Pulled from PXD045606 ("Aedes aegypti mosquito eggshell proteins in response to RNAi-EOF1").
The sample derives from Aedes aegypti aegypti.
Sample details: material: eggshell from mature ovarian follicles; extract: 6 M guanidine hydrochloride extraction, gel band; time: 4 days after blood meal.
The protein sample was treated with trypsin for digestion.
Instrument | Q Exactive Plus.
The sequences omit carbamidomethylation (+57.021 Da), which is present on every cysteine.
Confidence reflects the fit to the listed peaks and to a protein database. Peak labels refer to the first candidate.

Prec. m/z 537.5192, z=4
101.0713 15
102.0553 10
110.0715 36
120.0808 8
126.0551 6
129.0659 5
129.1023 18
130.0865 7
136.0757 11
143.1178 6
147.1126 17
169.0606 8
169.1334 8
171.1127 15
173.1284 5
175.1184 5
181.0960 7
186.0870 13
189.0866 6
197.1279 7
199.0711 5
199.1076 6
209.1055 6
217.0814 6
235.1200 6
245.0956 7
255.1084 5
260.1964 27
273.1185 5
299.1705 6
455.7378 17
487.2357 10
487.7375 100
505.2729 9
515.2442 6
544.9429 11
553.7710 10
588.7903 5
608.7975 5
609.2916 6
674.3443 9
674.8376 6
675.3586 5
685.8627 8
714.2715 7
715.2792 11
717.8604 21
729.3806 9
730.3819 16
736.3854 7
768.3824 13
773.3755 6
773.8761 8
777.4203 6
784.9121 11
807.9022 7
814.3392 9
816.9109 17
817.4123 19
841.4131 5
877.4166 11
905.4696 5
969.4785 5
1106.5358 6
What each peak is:
ion	m/z
y1	147.1126
y6	841.4131
y7	969.4785
y8	1106.5358
y8^2	553.7710
y10^2	674.3443
y11^2	717.8604
y12^2	768.3824
y13^2	816.9109
y13^3	544.9429
b2	171.1127
b3	299.1705
b5	515.2442
y1-18	129.1023
y1-17	130.0865
y6-64	777.4203
y9-18^2	608.7975
y9-17^2	609.2916
y11-64^2	685.8627
y12-64^2	736.3854
y13-64^2	784.9121
y13-18^2	807.9022
a2	143.1178
internal GQS-18	255.1084
internal GQS	273.1185
imm. Q	101.0713
imm. E	102.0553
imm. H	110.0715
imm. Y	136.0757
y13^2 M+1	817.4123
Suggested sequence: LGQSEPTSLQHQM(ox)EVYRK (prob. 0.99)
Error: -0.0 ppm | Explained intensity: 47% | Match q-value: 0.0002 | Precursor neutral mass: 2146.048 Da | Order not fixed by the main ion series: L1-G2, S4-E5, L9-Q10, M13-R17